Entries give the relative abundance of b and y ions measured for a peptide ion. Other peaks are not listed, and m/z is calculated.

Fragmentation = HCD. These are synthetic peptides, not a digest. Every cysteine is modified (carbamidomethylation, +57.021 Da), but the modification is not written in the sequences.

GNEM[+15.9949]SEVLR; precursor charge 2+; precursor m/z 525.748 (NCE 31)
[
993.467:2 = y8
879.424:164 = y7
763.293:21 = b7
750.381:305 = y6
603.346:999 = y5
516.314:274 = y4
448.150:40 = b4
440.216:57 = y7^2+
387.271:371 = y3
375.694:33 = y6^2+
302.177:14 = y5^2+
301.114:202 = b3
288.203:374 = y2
258.661:1 = y4^2+
175.119:509 = y1
172.072:477 = b2
]

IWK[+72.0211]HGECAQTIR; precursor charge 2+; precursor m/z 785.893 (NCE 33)
[
934.441:849 = y8
637.346:384 = b4
500.287:999 = b3
300.171:410 = b2
175.119:926 = y1
]

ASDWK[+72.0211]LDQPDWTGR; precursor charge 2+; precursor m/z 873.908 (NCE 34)
[
1287.633:432 = y10
1087.517:999 = y9
974.433:811 = y8
888.410:31 = b7
859.406:657 = y7
773.383:86 = b6
731.347:899 = y6
660.299:144 = b5
634.294:67 = y5
519.267:579 = y4
460.183:166 = b4
333.188:286 = y3
274.103:141 = b3
232.140:123 = y2
175.119:179 = y1
159.076:27 = b2
]

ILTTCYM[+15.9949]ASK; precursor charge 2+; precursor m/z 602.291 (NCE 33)
[
977.407:60 = y8
970.437:999 = b8
615.281:223 = y5
452.217:194 = y4
328.223:91 = b3
305.182:132 = y3
234.145:117 = y2
227.175:628 = b2
147.113:112 = y1
]

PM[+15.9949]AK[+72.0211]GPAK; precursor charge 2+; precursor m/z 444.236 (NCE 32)
[
790.413:403 = y7
741.360:334 = b7
643.377:999 = y6
573.270:93 = b5
572.340:206 = y5
516.249:111 = b4
372.224:482 = y4
335.665:103 = b6^2+
316.133:202 = b3
315.203:197 = y3
245.095:679 = b2
218.150:61 = y2
147.113:788 = y1
]